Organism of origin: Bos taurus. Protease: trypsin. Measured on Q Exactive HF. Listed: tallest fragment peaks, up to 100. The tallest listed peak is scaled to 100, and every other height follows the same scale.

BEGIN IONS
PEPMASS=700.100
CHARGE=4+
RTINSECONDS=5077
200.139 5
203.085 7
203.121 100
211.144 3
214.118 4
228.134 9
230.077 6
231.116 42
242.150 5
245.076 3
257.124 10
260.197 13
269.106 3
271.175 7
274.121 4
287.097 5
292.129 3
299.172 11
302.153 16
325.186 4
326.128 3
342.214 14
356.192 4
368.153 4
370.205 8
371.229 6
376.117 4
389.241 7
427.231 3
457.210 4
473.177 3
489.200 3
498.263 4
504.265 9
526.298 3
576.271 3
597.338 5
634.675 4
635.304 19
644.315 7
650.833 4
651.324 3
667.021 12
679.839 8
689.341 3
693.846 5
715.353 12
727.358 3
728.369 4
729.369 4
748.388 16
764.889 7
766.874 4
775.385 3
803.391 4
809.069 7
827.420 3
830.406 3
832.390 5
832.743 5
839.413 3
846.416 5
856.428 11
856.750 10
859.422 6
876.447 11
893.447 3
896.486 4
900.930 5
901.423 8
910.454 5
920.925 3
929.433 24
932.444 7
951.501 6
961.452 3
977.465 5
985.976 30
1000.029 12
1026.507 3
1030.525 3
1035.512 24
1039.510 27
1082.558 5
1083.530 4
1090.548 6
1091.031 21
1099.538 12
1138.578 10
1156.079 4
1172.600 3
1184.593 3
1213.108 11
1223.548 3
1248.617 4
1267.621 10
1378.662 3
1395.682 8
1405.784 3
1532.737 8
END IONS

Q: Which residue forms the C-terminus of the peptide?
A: Residue: lysine (K).

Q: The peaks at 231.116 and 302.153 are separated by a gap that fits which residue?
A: gap=71.037; residue=alanine (A); residue mass=71.037

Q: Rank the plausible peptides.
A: VMAAGGLQVLGHMHQEVYQIMDEIK
Reliability: 99%
Also possible: none

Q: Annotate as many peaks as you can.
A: 203.121 a(2), 231.116 b(2), 985.976 y(16)^2, 1039.510 y(8), 1035.512 y(17)^2, 929.433 y(15)^2, 1091.031 y(18)-17^2, 635.304 y(5), 748.388 y(6), 302.153 b(3), 260.197 y(2), 1099.538 y(18)^2, 876.447 y(7), 1213.108 y(21)^2, 299.172 internal GLQ, 856.428 y(23)^3, 1138.578 y(9), 257.124 internal AAGG, 1267.621 y(10), 228.134 internal QV, 504.265 y(4), 1532.737 y(12), 1395.682 y(11), 203.085 internal MA, 389.241 y(3), 809.069 y(21)^3, 371.229 y(3)-18, 859.422 y(7)-17, 200.139 internal QV-28, 900.930 y(14)^2, 242.150 internal LQ, 832.390 y(13)^2, 832.743 y(22)^3, 977.465 y(16)-17^2, 766.874 y(12)^2, 274.121 internal MAA, 1248.617 y(22)^2, 356.192 internal GGLQ, 728.369 b(8), 376.117 internal MDE, 1156.079 y(19)^2, 489.200 internal IMDE, 1026.507 y(17)-18^2, 689.341 y(11)-18^2, 292.129 internal YQ, 1378.662 y(11)-17, 920.925 y(15)-17^2, 245.076 internal DE, 326.128 internal GHM, 1184.593 y(20)^2, 269.106 internal HM, 830.406 b(16)^2

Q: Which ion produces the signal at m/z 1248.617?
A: m/z 1248.617 is y(22)^2: the last 22 residues (AGGLQVLGHMHQEVYQIMDEIK), charge 2+.

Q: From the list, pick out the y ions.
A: y2, y3, y4, y5, y6, y7, y8, y9, y10, y11, y12, y13, y14, y15, y16, y17, y18, y19, y20, y21, y22 and y23.